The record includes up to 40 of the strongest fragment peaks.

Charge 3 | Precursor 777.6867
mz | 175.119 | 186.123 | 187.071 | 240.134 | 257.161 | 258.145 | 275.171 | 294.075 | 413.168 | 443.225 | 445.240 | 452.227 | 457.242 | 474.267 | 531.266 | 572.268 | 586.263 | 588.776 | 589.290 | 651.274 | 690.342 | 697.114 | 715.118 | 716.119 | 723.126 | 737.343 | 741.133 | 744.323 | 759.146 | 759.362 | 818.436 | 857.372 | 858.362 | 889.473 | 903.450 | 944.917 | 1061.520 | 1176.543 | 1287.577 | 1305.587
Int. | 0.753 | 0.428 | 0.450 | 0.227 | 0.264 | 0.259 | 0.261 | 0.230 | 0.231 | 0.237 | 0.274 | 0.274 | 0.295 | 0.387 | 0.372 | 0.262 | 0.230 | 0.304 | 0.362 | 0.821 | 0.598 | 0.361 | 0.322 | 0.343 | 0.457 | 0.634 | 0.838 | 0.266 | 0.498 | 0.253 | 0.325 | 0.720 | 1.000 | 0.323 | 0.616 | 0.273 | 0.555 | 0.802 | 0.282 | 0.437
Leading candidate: ADAGKDAN[Deamidated]NPAEDGDAKTDQAQK
Chance of being right: 0.60
Runners-up: ADAGKDANNPAEDGDAKTDQAQK selected as M+1 - 0.15; ADAGKDANN[Deamidated]PAEDGDAKTDQAQK - 0.15
Protein's organism: Rattus norvegicus
Neutral mass: 2330.038 Da
Matched peaks under the best match: 275.171 -> y2, 474.267 -> y4, 589.290 -> y5, 690.342 -> y6, 818.436 -> y7, 889.473 -> y8, 445.240 -> y8^2, 1061.520 -> y10, 531.266 -> y10^2, 1176.543 -> y11, 588.776 -> y11^2, 1305.587 -> y12, 737.343 -> y14^2, 944.917 -> y18^2, 187.071 -> b2, 443.225 -> b5, 858.362 -> b9, 257.161 -> y2-H2O, 258.145 -> y2-NH3, 457.242 -> y4-NH3, 572.268 -> y5-NH3, 1287.577 -> y12-H2O, 186.123 -> GK internal, 413.168 -> PAED internal

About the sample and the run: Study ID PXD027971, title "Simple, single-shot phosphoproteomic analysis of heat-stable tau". Organisms in this study: Macaca mulatta and Rattus norvegicus. Sample conditions: material: dorsolateral prefrontal cortex; time: 25.3 years of age; age group: aged; extract: heat-stable fraction, total lysate (unenriched). Protease: trypsin. Spectrometer: Q Exactive.